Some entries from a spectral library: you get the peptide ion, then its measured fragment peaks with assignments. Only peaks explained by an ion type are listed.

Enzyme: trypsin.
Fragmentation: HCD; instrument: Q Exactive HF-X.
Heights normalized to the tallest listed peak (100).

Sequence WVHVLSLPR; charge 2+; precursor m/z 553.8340
110.073	31	immonium H
159.094	6	immonium W
209.142	19	internal VH-28
237.138	28	internal VH
255.149	8	y2-17
258.162	24	a2
272.175	6	y2
309.186	11	b5-18^2
411.259	100	y7^2
423.219	33	b3
460.793	10	y8^2
472.292	24	y4
522.287	6	b4
545.321	24	prec-17^2
585.380	69	y5
684.450	50	y6
821.510	42	y7
Est. probability: 0.99